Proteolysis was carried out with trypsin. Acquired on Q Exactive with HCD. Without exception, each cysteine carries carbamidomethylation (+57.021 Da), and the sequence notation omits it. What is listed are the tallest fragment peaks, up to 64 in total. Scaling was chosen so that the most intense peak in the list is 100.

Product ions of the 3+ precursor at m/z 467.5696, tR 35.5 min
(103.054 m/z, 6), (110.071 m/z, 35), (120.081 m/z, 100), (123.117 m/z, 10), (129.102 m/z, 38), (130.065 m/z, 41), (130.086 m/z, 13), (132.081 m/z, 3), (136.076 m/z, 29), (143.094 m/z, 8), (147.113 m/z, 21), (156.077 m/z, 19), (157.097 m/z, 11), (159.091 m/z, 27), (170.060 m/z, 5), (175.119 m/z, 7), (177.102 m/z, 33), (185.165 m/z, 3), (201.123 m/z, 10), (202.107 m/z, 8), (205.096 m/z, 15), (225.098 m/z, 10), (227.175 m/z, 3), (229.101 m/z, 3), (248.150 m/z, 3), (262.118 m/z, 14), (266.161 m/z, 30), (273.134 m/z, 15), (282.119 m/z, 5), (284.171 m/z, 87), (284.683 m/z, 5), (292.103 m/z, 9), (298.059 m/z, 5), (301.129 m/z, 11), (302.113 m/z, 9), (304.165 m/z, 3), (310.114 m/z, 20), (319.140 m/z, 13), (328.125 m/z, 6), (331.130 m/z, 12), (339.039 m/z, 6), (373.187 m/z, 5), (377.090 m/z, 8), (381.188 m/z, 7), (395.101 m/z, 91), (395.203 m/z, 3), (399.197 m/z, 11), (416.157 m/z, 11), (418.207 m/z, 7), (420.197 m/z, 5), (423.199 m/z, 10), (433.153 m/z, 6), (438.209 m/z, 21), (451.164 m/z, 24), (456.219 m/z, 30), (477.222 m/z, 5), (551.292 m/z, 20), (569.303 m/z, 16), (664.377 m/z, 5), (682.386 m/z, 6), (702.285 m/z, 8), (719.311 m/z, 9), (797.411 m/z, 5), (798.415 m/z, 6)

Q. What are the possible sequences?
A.
#1 VGFNWDILGN[Deamidated]HK (prob. 0.99)

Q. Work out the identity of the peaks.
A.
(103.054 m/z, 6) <n/a>, (110.071 m/z, 35) <immonium H>, (120.081 m/z, 100) <immonium F>, (123.117 m/z, 10) <n/a>, (129.102 m/z, 38) <a2>, (130.065 m/z, 41) <n/a>, (130.086 m/z, 13) <y1-NH3>, (132.081 m/z, 3) <n/a>, (136.076 m/z, 29) <n/a>, (143.094 m/z, 8) <n/a>, (147.113 m/z, 21) <y1>, (156.077 m/z, 19) <n/a>, (157.097 m/z, 11) <b2>, (159.091 m/z, 27) <immonium W>, (170.060 m/z, 5) <n/a>, (175.119 m/z, 7) <n/a>, (177.102 m/z, 33) <GF-CO internal>, (185.165 m/z, 3) <n/a>, (201.123 m/z, 10) <n/a>, (202.107 m/z, 8) <n/a>, (205.096 m/z, 15) <GF internal>, (225.098 m/z, 10) <n/a>, (227.175 m/z, 3) <IL internal>, (229.101 m/z, 3) <n/a>, (248.150 m/z, 3) <n/a>, (262.118 m/z, 14) <FN internal>, (266.161 m/z, 30) <y2-H2O>, (273.134 m/z, 15) <NW-CO internal>, (282.119 m/z, 5) <n/a>, (284.171 m/z, 87) <y2>, (284.683 m/z, 5) <n/a>, (292.103 m/z, 9) <n/a>, (298.059 m/z, 5) <n/a>, (301.129 m/z, 11) <NW internal>, (302.113 m/z, 9) <WD internal>, (304.165 m/z, 3) <b3>, (310.114 m/z, 20) <GN[Deamidated]H internal>, (319.140 m/z, 13) <GFN internal>, (328.125 m/z, 6) <n/a>, (331.130 m/z, 12) <n/a>, (339.039 m/z, 6) <n/a>, (373.187 m/z, 5) <n/a>, (377.090 m/z, 8) <n/a>, (381.188 m/z, 7) <y3-H2O>, (395.101 m/z, 91) <n/a>, (395.203 m/z, 3) <n/a>, (399.197 m/z, 11) <y3>, (416.157 m/z, 11) <NWD internal>, (418.207 m/z, 7) <b4>, (420.197 m/z, 5) <n/a>, (423.199 m/z, 10) <LGN[Deamidated]H internal>, (433.153 m/z, 6) <n/a>, (438.209 m/z, 21) <y4-H2O>, (451.164 m/z, 24) <n/a>, (456.219 m/z, 30) <y4>, (477.222 m/z, 5) <n/a>, (551.292 m/z, 20) <n/a>, (569.303 m/z, 16) <y5>, (664.377 m/z, 5) <n/a>, (682.386 m/z, 6) <y6>, (702.285 m/z, 8) <b6-NH3>, (719.311 m/z, 9) <b6>, (797.411 m/z, 5) <y7>, (798.415 m/z, 6) <n/a>

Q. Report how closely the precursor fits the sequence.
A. The deviation from the calculated m/z of 467.5701 is -1.1 ppm.